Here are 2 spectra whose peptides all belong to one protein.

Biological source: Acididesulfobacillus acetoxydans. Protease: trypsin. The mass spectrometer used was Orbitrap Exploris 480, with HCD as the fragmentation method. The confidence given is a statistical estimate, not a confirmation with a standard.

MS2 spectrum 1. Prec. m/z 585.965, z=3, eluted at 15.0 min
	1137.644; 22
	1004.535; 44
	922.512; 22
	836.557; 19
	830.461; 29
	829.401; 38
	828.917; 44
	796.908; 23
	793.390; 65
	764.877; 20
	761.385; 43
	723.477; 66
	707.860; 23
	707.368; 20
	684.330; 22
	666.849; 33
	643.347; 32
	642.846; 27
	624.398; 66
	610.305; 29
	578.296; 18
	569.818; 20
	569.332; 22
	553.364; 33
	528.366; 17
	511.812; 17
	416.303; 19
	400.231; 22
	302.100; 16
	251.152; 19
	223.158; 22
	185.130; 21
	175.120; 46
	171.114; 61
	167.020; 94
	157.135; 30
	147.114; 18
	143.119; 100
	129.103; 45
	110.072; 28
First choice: VAGDEM(ox)DDAIVAHIKR
Confidence in the match: near certain
Labelled peaks:
110.072 → immonium H
143.119 → a2
157.135 → int(AI-28)
171.114 → b2
175.120 → y1
185.130 → int(AI)
223.158 → int(HI-28)
251.152 → int(HI)
302.100 → int(GDE)
416.303 → y3
511.812 → y9^2
553.364 → y4
569.332 → y10^2
624.398 → y5
642.846 → y11^2
643.347 → y11^2 13C
707.368 → y12^2
723.477 → y6
764.877 → y13^2
793.390 → y14^2
796.908 → y15-64^2
828.917 → y15^2
836.557 → y7
1137.644 → y10

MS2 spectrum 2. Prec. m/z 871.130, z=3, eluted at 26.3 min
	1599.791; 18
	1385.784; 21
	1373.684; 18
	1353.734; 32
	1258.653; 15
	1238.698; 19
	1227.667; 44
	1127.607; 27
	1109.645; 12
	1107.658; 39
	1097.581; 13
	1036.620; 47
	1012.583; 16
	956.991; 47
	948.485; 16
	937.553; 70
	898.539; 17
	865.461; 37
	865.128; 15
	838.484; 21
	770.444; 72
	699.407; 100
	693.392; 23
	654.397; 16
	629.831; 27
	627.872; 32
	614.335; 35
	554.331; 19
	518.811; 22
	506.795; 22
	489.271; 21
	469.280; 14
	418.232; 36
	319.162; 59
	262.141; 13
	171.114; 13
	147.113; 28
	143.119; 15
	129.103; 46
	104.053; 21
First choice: GIVVREPSVVAMDMDNKAPLAVGDK
Confidence in the match: near certain
Labelled peaks:
104.053 → immonium M
129.103 → y1-18
143.119 → a2
147.113 → y1
171.114 → b2
262.141 → y2
319.162 → y3
418.232 → y4
469.280 → b9^2
489.271 → y5
506.795 → y10^2
518.811 → b10^2
554.331 → b11^2
629.831 → y12^2
654.397 → b6
699.407 → y7
770.444 → y8
838.484 → b8
865.128 → precursor-18^3
865.461 → precursor-17^3
898.539 → y9
937.553 → b9
948.485 → b18-17^2
956.991 → b18^2
1012.583 → y10
1036.620 → b10
1097.581 → b21^2
1107.658 → b11
1127.607 → y11
1238.698 → b12
1258.653 → y12
1353.734 → b13
1373.684 → y13
1599.791 → b15

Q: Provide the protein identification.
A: Cell shape-determining protein MreB (mreB, A0A8S0W1K4).

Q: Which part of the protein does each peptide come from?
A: GIVVREPSVVAMDMDNKAPLAVGDK (24-48), VAGDEMDDAIVAHIKR (179-194).

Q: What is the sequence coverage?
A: The covered part amounts to 41 of 338 residues (12%).